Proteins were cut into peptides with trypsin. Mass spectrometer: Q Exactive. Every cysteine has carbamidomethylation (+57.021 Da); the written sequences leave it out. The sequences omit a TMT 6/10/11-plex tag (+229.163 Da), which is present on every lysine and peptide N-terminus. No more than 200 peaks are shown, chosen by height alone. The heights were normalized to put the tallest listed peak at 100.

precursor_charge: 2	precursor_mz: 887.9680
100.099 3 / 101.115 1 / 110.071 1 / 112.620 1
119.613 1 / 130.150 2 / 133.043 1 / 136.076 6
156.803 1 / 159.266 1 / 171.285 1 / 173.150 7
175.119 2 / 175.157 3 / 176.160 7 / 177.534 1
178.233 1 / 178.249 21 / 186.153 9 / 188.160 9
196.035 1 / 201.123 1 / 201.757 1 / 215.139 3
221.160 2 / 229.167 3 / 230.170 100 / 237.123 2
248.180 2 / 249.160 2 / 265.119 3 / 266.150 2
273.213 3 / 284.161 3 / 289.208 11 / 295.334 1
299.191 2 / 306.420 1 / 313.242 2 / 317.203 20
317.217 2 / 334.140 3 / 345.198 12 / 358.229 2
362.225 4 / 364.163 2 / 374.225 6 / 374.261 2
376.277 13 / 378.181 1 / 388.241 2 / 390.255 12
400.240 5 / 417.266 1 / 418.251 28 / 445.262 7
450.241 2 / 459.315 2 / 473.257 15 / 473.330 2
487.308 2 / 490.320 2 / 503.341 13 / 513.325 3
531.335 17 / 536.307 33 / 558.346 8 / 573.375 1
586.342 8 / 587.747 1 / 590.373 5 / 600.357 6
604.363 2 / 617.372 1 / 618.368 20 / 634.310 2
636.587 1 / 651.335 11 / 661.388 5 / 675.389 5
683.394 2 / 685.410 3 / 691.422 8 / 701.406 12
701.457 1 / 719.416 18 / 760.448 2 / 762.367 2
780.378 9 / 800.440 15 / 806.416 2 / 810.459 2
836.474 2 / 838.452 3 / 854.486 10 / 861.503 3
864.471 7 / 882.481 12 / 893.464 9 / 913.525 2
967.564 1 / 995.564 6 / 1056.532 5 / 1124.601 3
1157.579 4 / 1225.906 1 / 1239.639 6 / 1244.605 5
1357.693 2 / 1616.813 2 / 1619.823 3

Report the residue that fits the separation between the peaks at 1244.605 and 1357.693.
Measured gap 113.088 versus residue mass 113.084: a match to leucine or isoleucine (L/I).

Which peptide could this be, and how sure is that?
STLSTYLEDCK
Certainty: very strong
Alternative assignments: none found

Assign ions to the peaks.
Imm-C(cam) 133.043, Imm-Y 136.076, internal LS 201.123, internal TL 215.139, intact tag 230.170, internal TY-CO 237.123, internal TY 265.119, a1 289.208, b1 317.203, y1 376.277, a2 390.255, b2-H2O 400.240, b2 418.251, a3 503.341, b3-H2O 513.325, b3 531.335, y2 536.307, a4 590.373, b4-H2O 600.357, b4 618.368, y3-NH3 634.310, y3 651.335, a5 691.422, b5-H2O 701.406, b5 719.416, y4-H2O 762.367, y4 780.378, a6 854.486, b6-H2O 864.471, b6 882.481, y5 893.464, a7 967.564, b7 995.564, y6 1056.532, b8 1124.601, y7 1157.579, b9 1239.639, y8 1244.605, y9 1357.693

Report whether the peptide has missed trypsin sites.
The peptide contains none.

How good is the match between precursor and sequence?
Error in ppm: -0.6 (calculated m/z 887.9685).

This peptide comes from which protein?
COMM domain-containing protein 3 (COMMD3, Q9UBI1), residues 81 to 91.

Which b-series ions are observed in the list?
b1, b2, b3, b4, b5, b6, b7, b8 and b9.